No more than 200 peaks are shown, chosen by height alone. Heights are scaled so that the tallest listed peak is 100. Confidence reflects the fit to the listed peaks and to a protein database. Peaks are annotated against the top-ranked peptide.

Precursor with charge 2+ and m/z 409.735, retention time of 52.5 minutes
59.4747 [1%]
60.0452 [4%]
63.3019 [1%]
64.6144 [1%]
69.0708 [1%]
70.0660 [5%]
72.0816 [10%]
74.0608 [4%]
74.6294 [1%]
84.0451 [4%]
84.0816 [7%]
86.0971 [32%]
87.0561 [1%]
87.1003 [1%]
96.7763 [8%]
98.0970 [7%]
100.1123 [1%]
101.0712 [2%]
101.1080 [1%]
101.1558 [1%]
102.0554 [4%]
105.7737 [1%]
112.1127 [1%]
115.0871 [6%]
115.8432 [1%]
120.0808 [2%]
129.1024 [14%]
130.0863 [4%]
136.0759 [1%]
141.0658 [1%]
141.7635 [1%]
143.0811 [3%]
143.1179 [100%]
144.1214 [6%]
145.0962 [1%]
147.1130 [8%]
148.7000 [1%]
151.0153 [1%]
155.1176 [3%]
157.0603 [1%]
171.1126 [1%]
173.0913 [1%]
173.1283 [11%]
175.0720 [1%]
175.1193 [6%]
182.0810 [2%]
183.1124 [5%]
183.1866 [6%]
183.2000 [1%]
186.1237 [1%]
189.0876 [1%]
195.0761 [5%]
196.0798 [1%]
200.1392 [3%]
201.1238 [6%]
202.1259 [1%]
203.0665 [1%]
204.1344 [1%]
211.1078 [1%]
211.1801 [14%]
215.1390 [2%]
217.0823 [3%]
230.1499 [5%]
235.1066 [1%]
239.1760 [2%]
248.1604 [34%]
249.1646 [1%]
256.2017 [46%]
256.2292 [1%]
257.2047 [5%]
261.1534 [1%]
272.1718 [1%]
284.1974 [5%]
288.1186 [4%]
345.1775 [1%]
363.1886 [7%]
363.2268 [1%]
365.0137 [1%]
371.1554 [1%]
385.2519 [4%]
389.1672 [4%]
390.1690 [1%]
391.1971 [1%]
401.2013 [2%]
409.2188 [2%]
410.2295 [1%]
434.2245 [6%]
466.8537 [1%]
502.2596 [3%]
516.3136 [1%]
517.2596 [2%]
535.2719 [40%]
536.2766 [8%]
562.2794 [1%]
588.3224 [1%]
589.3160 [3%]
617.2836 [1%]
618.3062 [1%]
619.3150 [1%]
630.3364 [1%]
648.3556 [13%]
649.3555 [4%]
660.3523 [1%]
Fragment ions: y1 = 147.1130, y2 = 248.1604, y3 = 363.1886, y4 = 434.2245, y5 = 535.2719, y6 = 648.3556, b1 = 171.1126, b2 = 284.1974, y1-H2O = 129.1024, y1-NH3 = 130.0863, y2-H2O = 230.1499, y3-H2O = 345.1775, y5-H2O = 517.2596, a1 = 143.1179, a2 = 256.2017, internal-TA-CO = 145.0962, internal-TA = 173.0913, internal-DT-CO = 189.0876, internal-IT = 215.1390, internal-DT = 217.0823, internal-TAD = 288.1186, internal-TADT = 389.1672, internal-ITAD = 401.2013, imm T = 74.0608, imm K-NH3 = 84.0816, imm L/I = 86.0971, imm K = 101.1080, imm L/I 13C = 87.1003, a1 13C = 144.1214, y2 13C = 249.1646, a2 13C = 257.2047, internal-TADT 13C = 390.1690, y5 13C = 536.2766, y6 13C = 649.3555
Suggested sequence: [Carbamidomethyl]-LITADTK
Confidence in the match: 0.85
Modified residues: carbamidomethylation on the N-terminus
Calculated monoisotopic mass: 817.4545 Da
Bonds covered: 6 of 6
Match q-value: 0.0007

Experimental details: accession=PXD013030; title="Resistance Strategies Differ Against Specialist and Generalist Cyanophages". Conditions of this sample: organism: Synechococcus; treatment: cyanophage infection. Protein cleavage by trypsin. Measured on Q Exactive (HCD).